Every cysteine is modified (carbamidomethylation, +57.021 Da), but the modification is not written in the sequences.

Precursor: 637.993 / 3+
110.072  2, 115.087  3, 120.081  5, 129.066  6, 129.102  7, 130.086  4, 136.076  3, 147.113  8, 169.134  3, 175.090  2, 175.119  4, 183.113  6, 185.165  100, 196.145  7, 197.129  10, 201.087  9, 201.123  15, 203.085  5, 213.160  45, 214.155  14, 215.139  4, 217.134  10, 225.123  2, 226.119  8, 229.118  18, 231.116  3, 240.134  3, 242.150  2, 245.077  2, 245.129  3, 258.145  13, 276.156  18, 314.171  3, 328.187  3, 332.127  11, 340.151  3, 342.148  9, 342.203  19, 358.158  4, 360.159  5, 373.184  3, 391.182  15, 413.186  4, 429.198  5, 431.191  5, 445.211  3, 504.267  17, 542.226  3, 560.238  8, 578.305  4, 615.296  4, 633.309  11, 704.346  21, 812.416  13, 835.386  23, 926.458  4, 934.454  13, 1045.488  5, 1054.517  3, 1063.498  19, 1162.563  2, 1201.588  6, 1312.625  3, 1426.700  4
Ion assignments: 175.119 y1 | 578.305 y4 | 812.416 y6 | 926.458 y7 | 1054.517 y8 | 1201.588 y9 | 1426.700 y11 | 242.150 b2 | 1312.625 y10-NH3 | 225.123 b2-NH3 | 214.155 a2 | 110.072 imm. H | 120.081 imm. F
Top candidate: QIPFPQFQNPHFQQR - 90%
Modifications: none; Calculated mass: 1910.9540 Da; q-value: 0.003; Cleavage: one end was not made by the enzyme

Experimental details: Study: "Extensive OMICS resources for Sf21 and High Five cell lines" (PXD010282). Species in the dataset: Spodoptera frugiperda and Trichoplusia ni. The sample: strain: Sf21; material: cells; extract: tryptic peptides, high pH reversed-phase prefractionated; method: MaxQuant Andromeda peak list, HCD FTMS. The digest was prepared with trypsin. Processing: isotope clusters collapsed and converted to charge 1; other peaks left as measured.